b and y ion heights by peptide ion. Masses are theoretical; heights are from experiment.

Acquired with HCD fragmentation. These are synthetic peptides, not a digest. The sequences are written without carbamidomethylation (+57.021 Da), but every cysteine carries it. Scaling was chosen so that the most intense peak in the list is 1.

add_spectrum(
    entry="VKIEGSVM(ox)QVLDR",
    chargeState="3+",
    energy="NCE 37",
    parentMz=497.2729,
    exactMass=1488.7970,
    ions={175.119: (0.75, "y1"), 228.171: (0.18, "b2"), 290.146: (0.21, "y2"), 341.255: (0.08, "b3"), 389.200: (0.04, "y6^2"), 403.230: (1.00, "y3"), 430.731: (0.02, "b8^2"), 470.297: (0.03, "b4"), 502.298: (0.57, "y4"), 527.319: (0.04, "b5"), 544.294: (0.02, "b10^2"), 614.351: (0.27, "b6"), 630.357: (0.55, "y5"), 713.419: (0.40, "b7"), 777.392: (0.12, "y6"), 860.455: (0.05, "b8"), 988.513: (0.03, "b9"), 1020.514: (0.02, "y9"), 1149.557: (0.01, "y10")}
)

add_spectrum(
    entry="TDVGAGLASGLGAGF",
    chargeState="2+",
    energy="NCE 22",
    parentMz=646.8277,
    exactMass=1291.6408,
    ions={166.086: (1.00, "y1"), 217.082: (0.15, "b2"), 223.108: (0.90, "y2"), 294.145: (0.10, "y3"), 316.150: (0.10, "b3"), 351.166: (0.34, "y4"), 444.209: (0.12, "b5"), 464.250: (0.12, "y5"), 501.230: (0.08, "b6"), 521.272: (0.25, "y6"), 608.304: (0.33, "y7"), 614.314: (0.40, "b7"), 679.341: (0.58, "y8"), 685.352: (0.34, "b8"), 849.446: (0.16, "y10"), 942.489: (0.21, "b11"), 977.505: (0.13, "y12"), 999.511: (0.21, "b12"), 1070.548: (0.36, "b13"), 1127.569: (0.22, "b14")}
)

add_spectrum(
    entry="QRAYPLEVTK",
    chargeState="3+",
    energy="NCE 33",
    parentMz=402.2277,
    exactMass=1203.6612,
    ions={147.113: (0.25, "y1"), 248.160: (0.39, "y2"), 260.137: (0.03, "b4^2"), 285.167: (0.16, "b2"), 308.664: (0.05, "b5^2"), 343.708: (0.06, "y6^2"), 347.229: (0.17, "y3"), 356.204: (0.30, "b3"), 476.271: (0.24, "y4"), 519.267: (1.00, "b4"), 589.356: (0.17, "y5"), 686.408: (0.10, "y6"), 729.404: (0.04, "b6"), 858.447: (0.02, "b7")}
)

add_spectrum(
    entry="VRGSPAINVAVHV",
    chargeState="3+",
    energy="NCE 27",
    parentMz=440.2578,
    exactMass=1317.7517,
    ions={118.086: (0.02, "y1"), 249.145: (0.12, "b5^2"), 255.145: (0.35, "y2"), 262.663: (0.01, "y5^2"), 284.664: (0.05, "b6^2"), 341.206: (0.03, "b7^2"), 354.214: (0.10, "y3"), 376.227: (0.01, "y7^2"), 398.227: (0.03, "b8^2"), 400.230: (0.09, "b4"), 425.251: (0.27, "y4"), 447.761: (0.02, "b9^2"), 524.319: (0.15, "y5"), 568.320: (1.00, "b6"), 638.362: (0.26, "y6"), 681.404: (0.17, "b7"), 751.446: (0.03, "y7"), 795.447: (0.12, "b8")}
)

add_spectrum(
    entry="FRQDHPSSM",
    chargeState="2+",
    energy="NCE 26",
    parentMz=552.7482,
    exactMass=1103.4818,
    ions={237.090: (0.10, "y2"), 391.191: (0.10, "b6^2"), 421.175: (0.67, "y4"), 434.707: (0.48, "b7^2"), 478.223: (0.29, "b8^2"), 547.262: (0.14, "b4"), 558.234: (0.05, "y5"), 684.321: (1.00, "b5")}
)

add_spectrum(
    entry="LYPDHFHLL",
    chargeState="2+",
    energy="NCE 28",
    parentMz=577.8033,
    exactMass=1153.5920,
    ions={132.102: (0.02, "y1"), 245.186: (0.06, "y2"), 277.155: (0.15, "b2"), 333.690: (0.03, "y5^2"), 382.245: (0.08, "y3"), 391.203: (0.02, "y6^2"), 439.730: (1.00, "y7^2"), 455.714: (0.05, "b7^2"), 512.256: (0.04, "b8^2"), 521.261: (0.15, "y8^2"), 529.313: (0.05, "y4"), 666.372: (0.10, "y5"), 781.399: (0.07, "y6"), 878.452: (0.82, "y7"), 910.421: (0.04, "b7"), 1041.515: (0.02, "y8")}
)

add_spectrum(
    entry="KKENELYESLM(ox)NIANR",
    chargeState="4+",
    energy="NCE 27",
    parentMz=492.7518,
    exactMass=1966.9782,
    ions={129.102: (0.03, "b2^2"), 175.119: (0.06, "y1"), 237.145: (0.01, "y4^2"), 289.162: (0.09, "y2"), 360.199: (1.00, "y3"), 367.684: (0.05, "y6^2"), 371.708: (0.04, "b6^2"), 374.521: (0.01, "b9^3"), 424.226: (0.01, "y7^2"), 453.240: (0.03, "b7^2"), 461.227: (0.08, "b11^3"), 473.283: (0.12, "y4"), 499.241: (0.02, "b12^3"), 517.761: (0.05, "b8^2"), 561.277: (0.25, "b9^2"), 587.326: (0.34, "y5"), 617.819: (0.27, "b10^2"), 629.325: (0.02, "b5"), 691.337: (0.17, "b11^2"), 734.361: (0.06, "y6"), 742.409: (0.03, "b6"), 748.359: (0.20, "b12^2"), 905.473: (0.01, "b7")}
)

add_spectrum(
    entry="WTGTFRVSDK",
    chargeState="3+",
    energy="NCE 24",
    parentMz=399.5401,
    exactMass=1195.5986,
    ions={147.113: (0.16, "y1"), 262.140: (0.04, "y2"), 288.134: (0.04, "b2"), 302.674: (0.01, "y5^2"), 349.172: (0.04, "y3"), 376.208: (0.04, "y6^2"), 426.732: (0.09, "y7^2"), 448.240: (0.03, "y4"), 455.243: (0.54, "y8^2"), 505.767: (1.00, "y9^2"), 604.341: (0.02, "y5"), 751.410: (0.03, "y6"), 852.457: (0.02, "y7"), 909.479: (0.01, "y8")}
)

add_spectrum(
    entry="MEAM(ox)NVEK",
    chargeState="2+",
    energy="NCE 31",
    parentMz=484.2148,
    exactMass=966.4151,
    ions={147.113: (0.14, "y1"), 261.090: (0.46, "b2"), 276.155: (0.13, "y2"), 318.655: (0.01, "y5^2"), 332.127: (0.08, "b3"), 354.173: (0.02, "y6^2"), 375.224: (0.08, "y3"), 479.163: (0.02, "b4"), 489.267: (0.18, "y4"), 593.206: (0.02, "b5"), 636.302: (0.16, "y5"), 692.274: (0.01, "b6"), 707.339: (1.00, "y6"), 836.382: (0.67, "y7")}
)

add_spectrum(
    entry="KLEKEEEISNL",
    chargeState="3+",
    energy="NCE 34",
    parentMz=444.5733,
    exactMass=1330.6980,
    ions={132.102: (1.00, "y1"), 242.186: (0.21, "b2"), 246.145: (0.06, "y2"), 314.687: (0.04, "b5^2"), 371.229: (0.47, "b3"), 379.208: (0.13, "b6^2"), 443.729: (0.72, "b7^2"), 499.324: (0.10, "b4"), 500.271: (0.56, "b8^2"), 543.787: (0.13, "b9^2"), 600.809: (0.18, "b10^2"), 628.366: (0.06, "b5"), 757.409: (0.10, "b6"), 886.452: (0.38, "b7"), 999.536: (0.04, "b8"), 1086.568: (0.03, "b9")}
)

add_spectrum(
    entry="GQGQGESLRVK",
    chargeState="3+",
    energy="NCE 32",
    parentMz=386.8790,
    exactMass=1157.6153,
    ions={147.113: (0.37, "y1"), 186.087: (0.85, "b2"), 243.109: (0.13, "b3"), 246.181: (0.11, "y2"), 258.187: (0.05, "y4^2"), 301.703: (0.21, "y5^2"), 366.224: (0.05, "y6^2"), 394.735: (0.40, "y7^2"), 402.282: (0.27, "y3"), 458.764: (0.04, "y8^2"), 487.275: (0.18, "y9^2"), 515.366: (0.27, "y4"), 602.398: (0.84, "y5"), 731.441: (0.18, "y6"), 788.462: (1.00, "y7")}
)

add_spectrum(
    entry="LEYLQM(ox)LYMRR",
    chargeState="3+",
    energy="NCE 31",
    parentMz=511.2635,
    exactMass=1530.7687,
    ions={175.119: (0.03, "y1"), 243.134: (0.18, "b2"), 406.197: (0.02, "b3"), 443.225: (0.03, "y6^2"), 507.255: (0.10, "y7^2"), 563.797: (0.17, "y8^2"), 645.328: (1.00, "y9^2"), 709.850: (0.46, "y10^2")}
)

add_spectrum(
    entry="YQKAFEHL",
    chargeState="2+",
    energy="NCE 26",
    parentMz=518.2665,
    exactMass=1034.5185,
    ions={132.102: (0.01, "y1"), 269.161: (0.20, "y2"), 292.129: (0.56, "b2"), 372.706: (0.11, "y6^2"), 398.203: (0.06, "y3"), 420.224: (0.02, "b3"), 436.735: (0.13, "y7^2"), 452.719: (0.37, "b7^2"), 491.261: (0.07, "b4"), 545.272: (0.13, "y4"), 616.309: (0.42, "y5"), 638.330: (0.02, "b5"), 744.404: (1.00, "y6"), 767.372: (0.08, "b6"), 872.462: (0.06, "y7"), 904.431: (0.03, "b7")}
)

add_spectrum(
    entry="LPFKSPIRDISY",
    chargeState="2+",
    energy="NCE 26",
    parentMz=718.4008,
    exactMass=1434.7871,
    ions={182.081: (0.09, "y1"), 211.144: (0.22, "b2"), 269.113: (0.11, "y2"), 358.213: (0.13, "b3"), 382.197: (0.01, "y3"), 470.292: (0.02, "b8^2"), 486.307: (0.23, "b4"), 527.806: (0.18, "b9^2"), 539.798: (0.13, "y9^2"), 573.340: (0.14, "b5"), 584.348: (0.29, "b10^2"), 613.332: (0.17, "y10^2"), 627.864: (0.28, "b11^2"), 653.325: (0.06, "y5"), 661.859: (1.00, "y11^2"), 766.409: (0.02, "y6"), 783.476: (0.02, "b7"), 863.462: (0.52, "y7"), 950.494: (0.91, "y8"), 1054.604: (0.04, "b9"), 1078.589: (0.32, "y9"), 1167.688: (0.05, "b10"), 1225.658: (0.34, "y10"), 1322.710: (0.05, "y11")}
)